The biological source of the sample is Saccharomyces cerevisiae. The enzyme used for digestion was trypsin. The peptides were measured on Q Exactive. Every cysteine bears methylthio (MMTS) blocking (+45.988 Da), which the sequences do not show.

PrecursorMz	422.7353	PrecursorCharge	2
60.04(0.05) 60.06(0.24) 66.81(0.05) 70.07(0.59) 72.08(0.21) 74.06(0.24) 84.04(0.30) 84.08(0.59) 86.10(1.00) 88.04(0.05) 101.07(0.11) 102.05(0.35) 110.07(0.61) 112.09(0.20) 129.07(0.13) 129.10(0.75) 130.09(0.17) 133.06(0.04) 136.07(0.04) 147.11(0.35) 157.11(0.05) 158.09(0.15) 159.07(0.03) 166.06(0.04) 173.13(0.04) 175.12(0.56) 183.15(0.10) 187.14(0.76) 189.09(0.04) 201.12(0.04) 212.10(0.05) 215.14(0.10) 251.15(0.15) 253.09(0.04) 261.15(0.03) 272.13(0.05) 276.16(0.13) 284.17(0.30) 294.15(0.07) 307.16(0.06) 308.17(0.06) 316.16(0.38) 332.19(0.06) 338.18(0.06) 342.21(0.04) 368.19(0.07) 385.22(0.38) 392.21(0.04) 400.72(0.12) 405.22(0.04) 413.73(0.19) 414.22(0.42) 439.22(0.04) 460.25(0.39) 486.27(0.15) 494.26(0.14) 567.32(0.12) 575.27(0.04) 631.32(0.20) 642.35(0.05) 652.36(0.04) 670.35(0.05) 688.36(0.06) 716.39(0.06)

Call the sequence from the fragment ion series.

The precursor ion (m/z 422.7353, charge 2+) has a neutral mass of 843.456 Da.

Here is the y series, read from the C-terminus and starting from water plus a proton (19.018):
y1 175.12: +156.10 = R
y? 460.25: +285.13 = a gap consistent with E + R, or V + W
y? 575.27: +115.02 = D
y? 688.36: +113.09 = L/I
Between the last y ion and the whole peptide (MH+): 156.10 = R

Here is the b series, read from the N-terminus and starting from a proton (1.007):
b? 385.22: +384.21 = a gap of unknown composition
b? 486.27: +101.05 = T
b? 670.35: +184.08 = a gap consistent with P + S
MH+ minus water minus the last b ion: 156.10 = R

From these steps alone: RLDT{184.08}R. Leu and Ile weigh the same, so both are written L.

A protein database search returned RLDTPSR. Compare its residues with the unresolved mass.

- PS: calculated 184.085, observed 184.08
The whole peptide comes to 843.456 Da, against 843.456 measured.

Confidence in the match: 99%
Labelled peaks: 60.04 = imm(S); 70.07 = imm(P); 74.06 = imm(T); 86.10 = imm(L/I); 88.04 = imm(D); 112.09 = imm(R-NH3); 157.11 = y1-H2O; 158.09 = y1-NH3; 175.12 = y1; 368.19 = b3-NH3; 385.22 = b3; 413.73 = precursor-H2O(2+); 414.22 = precursor-NH3(2+); 460.25 = y4; 486.27 = b4; 575.27 = y5; 642.35 = a6; 670.35 = b6; 688.36 = y6